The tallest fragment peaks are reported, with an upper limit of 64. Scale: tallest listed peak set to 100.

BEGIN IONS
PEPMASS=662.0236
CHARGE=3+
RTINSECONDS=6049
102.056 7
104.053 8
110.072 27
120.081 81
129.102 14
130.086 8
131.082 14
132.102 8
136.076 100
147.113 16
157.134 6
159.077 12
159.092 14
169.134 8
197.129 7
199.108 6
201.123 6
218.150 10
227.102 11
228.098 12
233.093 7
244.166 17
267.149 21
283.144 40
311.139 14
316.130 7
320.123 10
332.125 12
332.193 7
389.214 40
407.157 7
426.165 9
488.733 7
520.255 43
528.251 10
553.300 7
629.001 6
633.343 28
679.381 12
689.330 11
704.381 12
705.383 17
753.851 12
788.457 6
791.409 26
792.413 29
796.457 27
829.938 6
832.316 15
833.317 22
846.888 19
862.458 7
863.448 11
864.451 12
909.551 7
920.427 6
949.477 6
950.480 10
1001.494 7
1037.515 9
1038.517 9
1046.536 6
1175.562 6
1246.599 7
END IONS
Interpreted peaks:
102.056 imm E
104.053 imm M
110.072 imm H
129.102 y1-H2O
130.086 y1-NH3
147.113 y1
169.134 a2
197.129 b2
244.166 y2
528.251 b5
629.001 y17(3+)
679.381 y12(2+)
796.457 y7
909.551 y8
Rank 1: VPEMAVPDVHLPDVQLPK (prob. 90%)
Modified residues: none | Molecular formula: C90H146N22O26S | Calculated mass: 1983.0499 Da | Matched intensity: 18% | Protein match: Periaxin (Prx, O55103) | Residues: 539-556 | Residues the ladder does not order: E3-A5, P7-H10, P12-L16
Further peaks fit a co-eluting peptide: YFDSFGDLSSASAIMGNAK (3+), giving y2 218.150, b2 311.139, y3 332.193, y4 389.214, b3 426.165, y5 520.255, y6 633.343, y7 704.381, y8 791.409, b7 832.316, y10 949.477

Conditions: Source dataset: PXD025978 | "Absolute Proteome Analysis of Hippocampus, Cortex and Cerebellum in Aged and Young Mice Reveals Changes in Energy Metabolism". The sample under study is from Mus musculus. Sample details: strain: C57BL/10J; extract: SDS lysate, MED FASP LysC and trypsin digest. Peptides were generated by digestion with trypsin. Setup: Q Exactive HF, HCD.